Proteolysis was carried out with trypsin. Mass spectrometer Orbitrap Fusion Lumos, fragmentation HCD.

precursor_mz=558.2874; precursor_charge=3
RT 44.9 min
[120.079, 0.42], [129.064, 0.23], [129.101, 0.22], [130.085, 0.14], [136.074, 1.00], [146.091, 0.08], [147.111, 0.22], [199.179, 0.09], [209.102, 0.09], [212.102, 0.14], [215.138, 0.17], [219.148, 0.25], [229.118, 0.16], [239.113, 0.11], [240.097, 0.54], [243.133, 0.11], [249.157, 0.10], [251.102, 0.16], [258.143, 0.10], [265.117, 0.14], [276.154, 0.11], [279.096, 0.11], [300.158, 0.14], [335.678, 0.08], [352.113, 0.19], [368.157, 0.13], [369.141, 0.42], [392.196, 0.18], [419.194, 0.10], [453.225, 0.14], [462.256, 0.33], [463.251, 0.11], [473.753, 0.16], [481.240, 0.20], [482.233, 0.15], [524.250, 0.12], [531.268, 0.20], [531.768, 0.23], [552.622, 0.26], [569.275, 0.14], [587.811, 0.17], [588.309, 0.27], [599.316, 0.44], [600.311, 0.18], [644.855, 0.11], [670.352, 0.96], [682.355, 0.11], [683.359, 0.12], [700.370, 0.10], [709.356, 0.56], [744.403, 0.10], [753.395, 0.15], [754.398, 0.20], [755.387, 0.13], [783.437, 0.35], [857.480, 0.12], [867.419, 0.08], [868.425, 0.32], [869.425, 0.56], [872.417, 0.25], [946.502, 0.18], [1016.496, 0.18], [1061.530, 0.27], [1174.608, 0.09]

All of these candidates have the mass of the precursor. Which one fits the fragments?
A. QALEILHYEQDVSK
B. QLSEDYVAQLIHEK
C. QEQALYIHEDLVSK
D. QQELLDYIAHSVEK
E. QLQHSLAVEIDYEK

Best fit: D

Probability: 0.99
Ions assigned: 147.11 -> y1, 276.15 -> y2, 462.26 -> y4, 599.32 -> y5, 300.16 -> y5^2, 670.35 -> y6, 335.68 -> y6^2, 783.44 -> y7, 946.50 -> y8, 473.75 -> y8^2, 1061.53 -> y9, 531.27 -> y9^2, 1174.61 -> y10, 587.81 -> y10^2, 129.10 -> y1-H2O, 130.09 -> y1-NH3, 258.14 -> y2-H2O, 239.11 -> b2-H2O, 240.10 -> b2-NH3, 368.16 -> b3-H2O, 369.14 -> b3-NH3, 481.24 -> b4-H2O, 709.36 -> b6-H2O, 872.42 -> b7-H2O, 552.62 -> precursor-NH3^3, 209.10 -> internal AH, 215.14 -> internal EL-CO, 229.12 -> internal LD, 243.13 -> internal EL, 251.10 -> internal DY-CO, 279.10 -> internal DY, 136.07 -> immonium Y, 531.77 -> y9^2 isotope